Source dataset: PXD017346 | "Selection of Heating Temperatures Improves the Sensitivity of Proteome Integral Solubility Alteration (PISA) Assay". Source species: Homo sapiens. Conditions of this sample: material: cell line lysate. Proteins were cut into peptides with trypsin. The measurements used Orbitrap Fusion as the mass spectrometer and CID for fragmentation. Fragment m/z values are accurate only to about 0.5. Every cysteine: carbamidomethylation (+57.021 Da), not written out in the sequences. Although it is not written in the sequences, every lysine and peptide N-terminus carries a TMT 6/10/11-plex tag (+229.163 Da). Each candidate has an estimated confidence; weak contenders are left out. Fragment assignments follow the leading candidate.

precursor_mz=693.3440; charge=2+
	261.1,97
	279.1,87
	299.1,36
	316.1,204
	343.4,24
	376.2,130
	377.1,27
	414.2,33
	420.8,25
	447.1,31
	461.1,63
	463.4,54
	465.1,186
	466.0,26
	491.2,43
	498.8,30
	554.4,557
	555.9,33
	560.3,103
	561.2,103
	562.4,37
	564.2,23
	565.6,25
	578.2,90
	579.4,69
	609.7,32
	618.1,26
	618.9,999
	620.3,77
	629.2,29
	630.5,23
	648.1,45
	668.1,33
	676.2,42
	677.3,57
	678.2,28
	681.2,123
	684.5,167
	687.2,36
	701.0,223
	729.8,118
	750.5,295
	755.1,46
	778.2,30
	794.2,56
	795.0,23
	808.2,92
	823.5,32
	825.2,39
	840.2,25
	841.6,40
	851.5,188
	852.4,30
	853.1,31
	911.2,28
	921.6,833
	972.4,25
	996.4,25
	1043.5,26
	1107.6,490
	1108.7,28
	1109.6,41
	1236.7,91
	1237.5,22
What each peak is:
279.1: y2 +EM
465.1: y3 +W
578.2: y4 +I
825.2: y6 +SC
972.4: y7 +F
1043.5: y8 +A
343.4: b1 +L
414.2: b2 +A
808.2: b5 +FSC
921.6: b6 +I
1107.6: b7 +W
1236.7: b8 +E
261.1: y2-H2O
447.1: y3-H2O
560.3: y4-H2O
630.5: b4-H2O
620.3: a4
684.5: parent-H2O++
466.0: y3 isotope
1108.7: b7 isotope
1237.5: b8 isotope
Candidate: LAFSCIWEM
Confidence in the match: secure
Other possibilities: none in contention
Backbone bonds with an ion: 7 of 8
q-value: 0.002
Source protein: Exosome complex exonuclease RRP44 (DIS3, Q9Y2L1)
Measured neutral mass: 1384.673 Da
Specificity: one end was not made by the enzyme